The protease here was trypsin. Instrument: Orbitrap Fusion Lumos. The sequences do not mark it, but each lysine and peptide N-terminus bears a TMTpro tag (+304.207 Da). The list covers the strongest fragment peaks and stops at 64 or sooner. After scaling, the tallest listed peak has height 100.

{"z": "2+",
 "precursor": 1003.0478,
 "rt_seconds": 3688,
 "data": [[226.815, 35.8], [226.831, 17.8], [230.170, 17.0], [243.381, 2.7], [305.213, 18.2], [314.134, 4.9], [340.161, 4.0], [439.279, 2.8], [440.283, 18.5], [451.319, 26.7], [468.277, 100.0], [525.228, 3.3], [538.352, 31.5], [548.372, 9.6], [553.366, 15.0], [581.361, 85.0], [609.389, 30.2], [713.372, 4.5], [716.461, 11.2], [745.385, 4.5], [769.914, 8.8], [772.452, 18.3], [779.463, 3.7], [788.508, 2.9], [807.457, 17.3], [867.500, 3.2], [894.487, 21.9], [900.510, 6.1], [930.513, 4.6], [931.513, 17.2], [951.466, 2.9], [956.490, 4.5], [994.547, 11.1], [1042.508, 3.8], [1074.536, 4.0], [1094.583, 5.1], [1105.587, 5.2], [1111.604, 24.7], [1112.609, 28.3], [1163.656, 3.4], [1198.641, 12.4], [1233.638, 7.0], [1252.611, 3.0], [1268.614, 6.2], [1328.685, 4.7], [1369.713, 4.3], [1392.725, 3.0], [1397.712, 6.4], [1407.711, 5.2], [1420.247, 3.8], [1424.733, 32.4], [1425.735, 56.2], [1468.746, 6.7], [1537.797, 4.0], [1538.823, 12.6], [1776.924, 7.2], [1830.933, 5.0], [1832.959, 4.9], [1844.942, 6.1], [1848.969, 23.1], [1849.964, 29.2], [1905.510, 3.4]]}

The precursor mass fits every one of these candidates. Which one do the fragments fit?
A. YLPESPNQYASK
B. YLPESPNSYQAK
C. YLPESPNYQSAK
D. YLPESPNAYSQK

Best fit: A

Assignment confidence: 0.99
Peak assignments: y1 at 451.32, y2 at 538.35, y3 at 609.39, y4 at 772.45, y5 at 900.51, y7 at 1111.60, y8 at 1198.64, y10 at 1424.73, b1 at 468.28, b2 at 581.36, b4 at 807.46, b5 at 894.49, b7 at 1105.59, b8 at 1233.64, y7-NH3 at 1094.58, y10-NH3 at 1407.71, a1 at 440.28, a2 at 553.37, a4 at 779.46, internal PES at 314.13, internal PNQ at 340.16, internal PESPN at 525.23, intact tag at 305.21, y7 iso1 at 1112.61